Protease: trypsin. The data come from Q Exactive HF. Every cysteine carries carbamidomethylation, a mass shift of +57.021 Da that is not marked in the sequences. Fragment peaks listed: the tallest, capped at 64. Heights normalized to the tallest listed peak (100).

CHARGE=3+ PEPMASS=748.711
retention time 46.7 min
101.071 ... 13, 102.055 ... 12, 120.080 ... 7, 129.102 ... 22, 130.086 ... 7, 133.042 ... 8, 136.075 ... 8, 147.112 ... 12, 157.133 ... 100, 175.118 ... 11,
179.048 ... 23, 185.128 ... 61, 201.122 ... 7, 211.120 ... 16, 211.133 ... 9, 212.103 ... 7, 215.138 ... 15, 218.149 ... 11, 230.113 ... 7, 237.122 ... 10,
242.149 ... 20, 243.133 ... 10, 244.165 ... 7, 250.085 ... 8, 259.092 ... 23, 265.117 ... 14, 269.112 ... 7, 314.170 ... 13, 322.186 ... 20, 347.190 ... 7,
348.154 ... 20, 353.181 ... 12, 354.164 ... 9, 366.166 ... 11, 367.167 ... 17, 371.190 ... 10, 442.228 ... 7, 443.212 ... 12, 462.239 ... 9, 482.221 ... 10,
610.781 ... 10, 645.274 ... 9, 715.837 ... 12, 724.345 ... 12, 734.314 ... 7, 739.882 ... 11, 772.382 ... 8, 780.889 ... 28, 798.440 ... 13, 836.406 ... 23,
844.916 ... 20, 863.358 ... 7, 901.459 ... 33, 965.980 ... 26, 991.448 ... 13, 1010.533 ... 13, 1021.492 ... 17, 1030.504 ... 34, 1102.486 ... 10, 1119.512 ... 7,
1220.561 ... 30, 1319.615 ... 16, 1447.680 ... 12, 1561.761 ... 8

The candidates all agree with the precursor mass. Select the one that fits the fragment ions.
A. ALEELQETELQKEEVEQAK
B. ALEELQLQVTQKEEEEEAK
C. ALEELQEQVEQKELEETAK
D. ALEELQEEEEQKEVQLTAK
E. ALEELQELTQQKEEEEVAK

Answer: B
How many b and y ions does each candidate match? 10 for A, 20 for B, 10 for C, 10 for D and 10 for E.

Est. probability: 0.99
What each peak is: 101.071 (imm(Q)), 102.055 (imm(E)), 129.102 (y1-H2O), 130.086 (y1-NH3), 147.112 (y1), 157.133 (a2), 185.128 (b2), 201.122 (y2-NH3), 212.103 (internal TQ-H2O), 215.138 (internal LE-CO), 218.149 (y2), 230.113 (internal TQ), 242.149 (internal LQ), 243.133 (internal LE), 259.092 (internal EE), 314.170 (b3), 347.190 (y3), 353.181 (internal ELQ-H2O), 371.190 (internal ELQ), 443.212 (b4), 610.781 (y10^2), 715.837 (y12-NH3^2), 724.345 (y12^2), 734.314 (y6), 772.382 (y13-NH3^2), 780.889 (y13^2), 836.406 (y14-NH3^2), 844.916 (y14^2), 863.358 (y7), 901.459 (y15^2), 965.980 (y16^2), 991.448 (y8), 1021.492 (y17-H2O^2), 1030.504 (y17^2), 1102.486 (y9-NH3), 1119.512 (y9), 1220.561 (y10), 1319.615 (y11), 1447.680 (y12)